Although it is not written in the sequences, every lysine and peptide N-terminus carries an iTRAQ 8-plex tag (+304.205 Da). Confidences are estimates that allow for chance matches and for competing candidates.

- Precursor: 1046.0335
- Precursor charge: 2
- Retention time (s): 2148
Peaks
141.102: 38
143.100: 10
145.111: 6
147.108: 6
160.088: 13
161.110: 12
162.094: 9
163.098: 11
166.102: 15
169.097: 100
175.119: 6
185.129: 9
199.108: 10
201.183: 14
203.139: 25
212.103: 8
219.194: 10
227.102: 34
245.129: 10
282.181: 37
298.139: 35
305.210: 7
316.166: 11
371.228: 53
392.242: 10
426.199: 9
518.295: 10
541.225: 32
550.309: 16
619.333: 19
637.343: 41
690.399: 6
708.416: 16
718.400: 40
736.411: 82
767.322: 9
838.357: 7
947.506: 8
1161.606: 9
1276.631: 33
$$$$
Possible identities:
1. SSASVPNVDDPEAFPALA (99%)
Modifications: only the fixed ones
Calculated mass: 2090.0475 Da
Matched intensity: 84%
Cleavages seen: 10 of 17
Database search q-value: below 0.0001
Residues whose order the peaks leave open: S2-A3, P6-N7, V8-D9, P11-A13, P15-A16, L17-A18
Ion assignments: 141.102 is internal PA-CO | 169.097 is internal PA | 185.129 is y2-H2O | 199.108 is internal PE-CO | 203.139 is y2 | 212.103 is internal PN | 227.102 is internal PE | 245.129 is internal FP | 282.181 is internal PAL | 298.139 is internal PEA | 305.210 is tag ion | 316.166 is internal AFP | 371.228 is y4 | 392.242 is b1 | 426.199 is internal PNVD | 518.295 is y5 | 541.225 is internal PNVDD | 550.309 is b3 | 619.333 is b4-H2O | 637.343 is b4 | 708.416 is a5 | 718.400 is b5-H2O | 736.411 is b5 | 947.506 is b7 | 1161.606 is b9 | 1276.631 is b10

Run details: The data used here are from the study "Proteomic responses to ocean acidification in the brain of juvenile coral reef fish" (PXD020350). Sample: Acanthochromis polyacanthus. Whole brain proteins from AllPrep flow-through, acetone precipitated, urea lysis, trypsin digestion, Sep-Pak desalting, iTRAQ 8-plex labelling of pooled samples, SCX fractionation into 15 fractions, nanoLC-MS/MS on Q Exactive HF, positive mode, top-10 HCD, three technical replicates. The protease here was trypsin. Spectra were acquired on Q Exactive HF.